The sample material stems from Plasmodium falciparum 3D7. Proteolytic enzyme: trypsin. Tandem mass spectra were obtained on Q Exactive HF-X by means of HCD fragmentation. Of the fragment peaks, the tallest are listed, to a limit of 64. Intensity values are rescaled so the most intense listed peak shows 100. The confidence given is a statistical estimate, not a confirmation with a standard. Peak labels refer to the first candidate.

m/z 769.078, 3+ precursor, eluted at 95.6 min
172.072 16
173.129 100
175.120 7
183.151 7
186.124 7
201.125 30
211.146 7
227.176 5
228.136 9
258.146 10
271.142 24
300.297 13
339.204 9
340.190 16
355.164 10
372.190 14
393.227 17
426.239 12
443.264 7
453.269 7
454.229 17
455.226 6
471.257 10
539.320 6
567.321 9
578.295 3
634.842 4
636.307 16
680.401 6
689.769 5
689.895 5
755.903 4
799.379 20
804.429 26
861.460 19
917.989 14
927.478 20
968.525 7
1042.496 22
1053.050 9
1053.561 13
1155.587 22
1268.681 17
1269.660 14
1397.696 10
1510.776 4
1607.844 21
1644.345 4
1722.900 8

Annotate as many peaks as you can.
mz,ion
172.072,int GN
173.129,a2+
175.120,y1+
183.151,int PL-CO
201.125,b2+
211.146,int PL
227.176,int II
228.136,int IN
258.146,b3+
271.142,int GNV
340.190,int PLE
355.164,b4-NH3+
372.190,b4+
393.227,y3+
443.264,a5+
454.229,b5-NH3+
455.226,y8-H2O++
471.257,b5+
567.321,b6-NH3+
578.295,y10++
634.842,y11++
636.307,y6+
755.903,y13++
799.379,y7+
804.429,y14++
861.460,y15++
917.989,y16++
927.478,y8+
1042.496,y9+
1053.050,y19++
1155.587,y10+
1268.681,y11+
1397.696,y12+
1510.776,y13+
1607.844,y14+

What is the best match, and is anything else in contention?
SLGNVINPLEIIDKYGADAFR (0.99)

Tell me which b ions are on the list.
b2, b3, b4 and b5.

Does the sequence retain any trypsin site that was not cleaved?
1, namely after K14.